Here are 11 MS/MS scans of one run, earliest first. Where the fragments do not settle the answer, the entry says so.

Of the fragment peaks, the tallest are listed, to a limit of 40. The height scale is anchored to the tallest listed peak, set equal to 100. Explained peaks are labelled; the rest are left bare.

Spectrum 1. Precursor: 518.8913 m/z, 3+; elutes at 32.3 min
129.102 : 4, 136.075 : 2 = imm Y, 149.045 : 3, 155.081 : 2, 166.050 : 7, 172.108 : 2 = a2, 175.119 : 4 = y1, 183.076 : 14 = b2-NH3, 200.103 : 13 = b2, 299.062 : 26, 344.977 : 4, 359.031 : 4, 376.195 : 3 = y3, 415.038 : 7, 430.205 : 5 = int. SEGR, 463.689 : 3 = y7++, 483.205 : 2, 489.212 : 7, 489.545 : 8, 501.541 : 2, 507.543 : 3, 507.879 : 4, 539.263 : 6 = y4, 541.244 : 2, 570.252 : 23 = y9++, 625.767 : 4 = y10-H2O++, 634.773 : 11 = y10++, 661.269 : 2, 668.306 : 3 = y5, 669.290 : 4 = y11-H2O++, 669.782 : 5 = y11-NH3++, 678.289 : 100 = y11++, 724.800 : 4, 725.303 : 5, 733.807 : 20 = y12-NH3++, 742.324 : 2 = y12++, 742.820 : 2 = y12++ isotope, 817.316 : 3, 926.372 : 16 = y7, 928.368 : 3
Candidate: AQSEGRPC(cm)EYNSR
Match confidence: 0.99
Modified residues: carboxymethylation on C8 | Molecular formula: C61H95N21O25S | Matched intensity: 70% | Bonds covered: 9 of 12 | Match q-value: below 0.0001 | Organism: Homo sapiens

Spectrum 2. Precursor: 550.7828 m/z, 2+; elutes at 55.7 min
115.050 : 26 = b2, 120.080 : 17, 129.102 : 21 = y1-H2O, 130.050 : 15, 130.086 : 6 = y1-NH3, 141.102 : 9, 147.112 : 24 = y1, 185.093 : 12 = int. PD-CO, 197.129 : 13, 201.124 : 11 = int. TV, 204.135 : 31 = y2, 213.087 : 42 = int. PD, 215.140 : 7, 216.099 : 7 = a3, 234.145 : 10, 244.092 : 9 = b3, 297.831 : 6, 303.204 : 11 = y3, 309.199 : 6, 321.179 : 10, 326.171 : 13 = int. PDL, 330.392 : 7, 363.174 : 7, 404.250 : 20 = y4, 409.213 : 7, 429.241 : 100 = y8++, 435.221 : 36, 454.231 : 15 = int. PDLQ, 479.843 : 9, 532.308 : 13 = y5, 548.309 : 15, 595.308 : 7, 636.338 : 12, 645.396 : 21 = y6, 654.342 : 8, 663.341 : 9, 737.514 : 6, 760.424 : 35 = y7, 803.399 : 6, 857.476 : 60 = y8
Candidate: GGEPDLQTVGK
Match confidence: 0.99
Modified residues: none | Molecular formula: C46H77N13O18 | Matched intensity: 68% | Bonds covered: 9 of 10 | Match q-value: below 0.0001 | Organism: Homo sapiens

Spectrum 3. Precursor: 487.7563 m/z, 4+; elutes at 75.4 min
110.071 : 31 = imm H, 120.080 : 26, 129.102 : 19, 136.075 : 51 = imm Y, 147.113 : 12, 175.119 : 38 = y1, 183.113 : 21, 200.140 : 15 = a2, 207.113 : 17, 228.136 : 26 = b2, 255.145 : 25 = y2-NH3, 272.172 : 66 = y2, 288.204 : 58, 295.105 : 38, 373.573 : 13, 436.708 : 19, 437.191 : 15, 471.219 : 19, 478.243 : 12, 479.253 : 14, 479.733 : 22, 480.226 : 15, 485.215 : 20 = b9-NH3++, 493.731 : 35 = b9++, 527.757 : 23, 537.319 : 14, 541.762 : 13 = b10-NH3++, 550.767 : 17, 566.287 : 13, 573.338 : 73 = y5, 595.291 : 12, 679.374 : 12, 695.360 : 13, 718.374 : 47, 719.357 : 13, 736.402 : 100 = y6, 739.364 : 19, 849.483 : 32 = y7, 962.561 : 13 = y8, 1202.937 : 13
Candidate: LNGPQDHSHLLYSTIPR
Match confidence: 0.90
Modified residues: none | Molecular formula: C86H134N26O26 | Matched intensity: 51% | Bonds covered: 7 of 16 | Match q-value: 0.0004 | Organism: Homo sapiens

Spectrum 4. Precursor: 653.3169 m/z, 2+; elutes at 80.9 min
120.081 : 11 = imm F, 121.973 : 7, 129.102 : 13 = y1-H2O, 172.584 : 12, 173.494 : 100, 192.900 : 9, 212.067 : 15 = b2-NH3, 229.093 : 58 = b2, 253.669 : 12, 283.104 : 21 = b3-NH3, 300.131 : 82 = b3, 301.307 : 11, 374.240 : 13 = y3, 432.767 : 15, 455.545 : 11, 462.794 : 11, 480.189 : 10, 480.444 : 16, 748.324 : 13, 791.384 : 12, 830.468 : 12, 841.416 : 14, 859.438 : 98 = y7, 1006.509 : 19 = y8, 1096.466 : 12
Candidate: NNAFPC(cm)QVNIK
Match confidence: 0.90
Modified residues: carboxymethylation on C6 | Molecular formula: C56H88N16O18S | Matched intensity: 54% | Bonds covered: 4 of 10 | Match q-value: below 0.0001 | Organism: Homo sapiens

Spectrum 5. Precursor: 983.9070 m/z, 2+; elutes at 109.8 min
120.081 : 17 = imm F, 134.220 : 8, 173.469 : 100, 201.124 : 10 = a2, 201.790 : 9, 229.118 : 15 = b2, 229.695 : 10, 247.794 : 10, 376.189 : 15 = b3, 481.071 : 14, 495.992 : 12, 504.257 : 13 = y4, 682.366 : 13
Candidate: DIFYYEDDSEGEDIEK
Match confidence: 0.60
Next best: something unlisted, 0.40

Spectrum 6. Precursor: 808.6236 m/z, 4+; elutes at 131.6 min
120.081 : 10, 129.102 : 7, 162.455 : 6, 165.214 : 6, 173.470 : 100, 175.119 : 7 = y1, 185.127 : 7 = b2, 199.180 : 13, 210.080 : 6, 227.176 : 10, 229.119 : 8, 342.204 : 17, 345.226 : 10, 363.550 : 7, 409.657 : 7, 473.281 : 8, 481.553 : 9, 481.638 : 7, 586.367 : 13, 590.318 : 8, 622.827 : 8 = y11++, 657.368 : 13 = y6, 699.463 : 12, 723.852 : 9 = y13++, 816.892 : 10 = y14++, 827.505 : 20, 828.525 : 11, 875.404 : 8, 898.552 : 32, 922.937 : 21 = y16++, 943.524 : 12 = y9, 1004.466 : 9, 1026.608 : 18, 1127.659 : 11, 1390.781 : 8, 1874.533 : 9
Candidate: ALGALVDSC(cm)APGLC(cm)PDWDSWDASKPVTNAR
Match confidence: 0.90
Modified residues: carboxymethylation on C9 and carboxymethylation on C14 | Molecular formula: C139H211N37O48S2 | Matched intensity: 18% | Bonds covered: 8 of 29 | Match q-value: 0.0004 | Organism: Homo sapiens
Probable co-eluting peptide: LLDFTQAQILQGLR [z=2] - b2 227.176, b3 342.204, y3 345.226, y4 473.281, y5 586.367, b5 590.318, y7 827.505, y8 898.552, y9 1026.608, y10 1127.659

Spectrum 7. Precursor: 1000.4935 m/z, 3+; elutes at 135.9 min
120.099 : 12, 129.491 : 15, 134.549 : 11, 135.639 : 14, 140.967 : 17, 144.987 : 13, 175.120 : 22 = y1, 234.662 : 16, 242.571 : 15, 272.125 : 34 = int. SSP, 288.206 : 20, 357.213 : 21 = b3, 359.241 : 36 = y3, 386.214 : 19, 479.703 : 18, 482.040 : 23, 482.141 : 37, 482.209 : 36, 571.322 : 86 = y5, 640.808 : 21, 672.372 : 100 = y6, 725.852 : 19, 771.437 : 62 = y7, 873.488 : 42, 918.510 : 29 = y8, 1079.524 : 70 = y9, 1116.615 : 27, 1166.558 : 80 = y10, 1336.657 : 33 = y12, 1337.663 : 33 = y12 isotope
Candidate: KDLSSPSQYDTGVALTGLSC(cm)FVTPDLAR
Match confidence: 0.90
Modified residues: carboxymethylation on C20 | Molecular formula: C130H207N33O46S | Matched intensity: 62% | Bonds covered: 10 of 27 | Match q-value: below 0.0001 | Organism: Homo sapiens

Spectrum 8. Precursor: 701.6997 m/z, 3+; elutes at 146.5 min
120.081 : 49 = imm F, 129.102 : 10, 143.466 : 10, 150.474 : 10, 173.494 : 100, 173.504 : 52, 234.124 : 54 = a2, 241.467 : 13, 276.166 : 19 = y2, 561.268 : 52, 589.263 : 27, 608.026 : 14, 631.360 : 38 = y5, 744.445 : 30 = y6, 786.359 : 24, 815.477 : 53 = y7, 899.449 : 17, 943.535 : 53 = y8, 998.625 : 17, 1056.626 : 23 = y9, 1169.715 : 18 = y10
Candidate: NFPGSSQSEIIQAIQNLTR
Match confidence: 0.90
Modified residues: none | Molecular formula: C90H147N27O31 | Matched intensity: 49% | Bonds covered: 7 of 18 | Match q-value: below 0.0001 | Organism: Homo sapiens

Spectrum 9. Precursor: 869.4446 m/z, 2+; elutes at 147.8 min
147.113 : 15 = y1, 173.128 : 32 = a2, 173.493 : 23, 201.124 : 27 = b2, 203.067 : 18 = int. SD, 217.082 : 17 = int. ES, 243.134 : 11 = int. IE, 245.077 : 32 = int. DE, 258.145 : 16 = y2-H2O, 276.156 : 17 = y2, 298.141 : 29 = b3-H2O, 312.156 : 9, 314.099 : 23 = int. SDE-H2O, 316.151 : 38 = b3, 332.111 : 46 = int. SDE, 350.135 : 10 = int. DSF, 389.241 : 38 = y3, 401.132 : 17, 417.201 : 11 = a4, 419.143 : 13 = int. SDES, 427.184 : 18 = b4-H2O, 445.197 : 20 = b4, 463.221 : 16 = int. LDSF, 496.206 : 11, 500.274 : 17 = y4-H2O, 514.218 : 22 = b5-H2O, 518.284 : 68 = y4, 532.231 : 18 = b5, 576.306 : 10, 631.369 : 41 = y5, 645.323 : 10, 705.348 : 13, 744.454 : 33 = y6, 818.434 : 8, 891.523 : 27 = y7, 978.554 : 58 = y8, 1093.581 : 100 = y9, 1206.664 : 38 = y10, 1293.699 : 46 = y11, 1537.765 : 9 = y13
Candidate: LSDESLDSFLIELEK
Match confidence: 0.99
Modified residues: none | Molecular formula: C77H124N16O29 | Matched intensity: 90% | Bonds covered: 13 of 14 | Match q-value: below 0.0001 | Organism: Homo sapiens

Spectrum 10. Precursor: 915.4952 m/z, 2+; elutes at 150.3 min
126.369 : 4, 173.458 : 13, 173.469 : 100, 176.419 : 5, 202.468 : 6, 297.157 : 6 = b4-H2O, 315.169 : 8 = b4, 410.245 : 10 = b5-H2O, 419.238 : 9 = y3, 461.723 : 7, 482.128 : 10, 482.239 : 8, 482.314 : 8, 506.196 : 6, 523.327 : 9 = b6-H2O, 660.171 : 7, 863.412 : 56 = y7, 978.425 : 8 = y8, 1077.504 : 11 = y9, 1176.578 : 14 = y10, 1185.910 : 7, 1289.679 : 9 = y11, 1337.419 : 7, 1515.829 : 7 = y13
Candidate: SAGVLLLVVDPC(cm)SVPFR
Match confidence: 0.90
Modified residues: carboxymethylation on C12 | Molecular formula: C83H136N20O24S | Matched intensity: 44% | Bonds covered: 7 of 16 | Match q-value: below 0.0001 | Organism: Homo sapiens

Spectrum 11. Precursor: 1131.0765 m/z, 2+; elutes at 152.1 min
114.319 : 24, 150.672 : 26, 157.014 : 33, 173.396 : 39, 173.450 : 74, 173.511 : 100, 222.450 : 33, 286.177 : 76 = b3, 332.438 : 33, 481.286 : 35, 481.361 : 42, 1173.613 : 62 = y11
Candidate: TALLQGFELDPSNLGGWSLDK
Match confidence: 0.60
Next best: something unlisted, 0.40

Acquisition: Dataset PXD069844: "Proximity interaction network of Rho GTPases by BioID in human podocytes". In terms of species, the sample is from Homo sapiens. Doxycycline-induced BirA-Rho GTPase, 50 uM biotin 16 h, RIPA lysis, streptavidin pulldown, gel stacking band, trypsin digestion, nanoLC 3 h gradient, Orbitrap Fusion HCD, Mascot search. The digesting enzyme was trypsin. Measurements were performed with Orbitrap Fusion as the instrument.